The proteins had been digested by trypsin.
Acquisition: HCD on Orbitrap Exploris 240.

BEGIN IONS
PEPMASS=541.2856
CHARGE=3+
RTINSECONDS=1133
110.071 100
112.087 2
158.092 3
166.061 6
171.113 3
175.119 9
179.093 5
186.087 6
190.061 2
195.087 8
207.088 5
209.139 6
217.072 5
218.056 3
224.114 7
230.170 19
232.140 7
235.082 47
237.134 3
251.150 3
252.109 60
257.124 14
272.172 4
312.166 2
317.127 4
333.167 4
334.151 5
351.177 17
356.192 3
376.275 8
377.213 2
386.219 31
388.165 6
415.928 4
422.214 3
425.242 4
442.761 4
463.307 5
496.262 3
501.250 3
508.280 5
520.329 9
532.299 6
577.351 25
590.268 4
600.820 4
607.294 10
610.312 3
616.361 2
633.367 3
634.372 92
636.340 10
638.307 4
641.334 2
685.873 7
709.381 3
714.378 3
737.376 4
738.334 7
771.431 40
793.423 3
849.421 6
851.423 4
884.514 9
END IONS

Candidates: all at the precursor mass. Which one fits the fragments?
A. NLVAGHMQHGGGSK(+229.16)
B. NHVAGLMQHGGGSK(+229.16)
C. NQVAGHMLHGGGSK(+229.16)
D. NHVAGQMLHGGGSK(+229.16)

Answer: D
Counting the matched b and y ions gives 8 for A, 14 for B, 13 for C and 19 for D.

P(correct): 0.99
Peak identities: 110.071 (immonium H), 158.092 (internal GQ-CO), 171.113 (internal VA), 186.087 (internal GQ), 195.087 (internal HG), 209.139 (internal HV-CO), 224.114 (a2), 230.170 (cleaved tag), 235.082 (b2-NH3), 237.134 (internal HV), 251.150 (internal LH), 252.109 (b2), 257.124 (internal AGQ), 317.127 (internal GQM), 333.167 (b3-H2O), 334.151 (b3-NH3), 351.177 (b3), 356.192 (internal VAGQ), 376.275 (y1), 377.213 (y6-H2O^2), 386.219 (y6^2), 388.165 (internal AGQM), 422.214 (b4), 442.761 (y7^2), 463.307 (y2), 508.280 (y8^2), 520.329 (y3), 577.351 (y4), 590.268 (b6-NH3), 600.820 (y10^2), 607.294 (b6), 616.361 (y5-H2O), 634.372 (y5), 636.340 (y11^2), 685.873 (y12^2), 738.334 (b7), 771.431 (y6), 851.423 (b8), 884.514 (y7)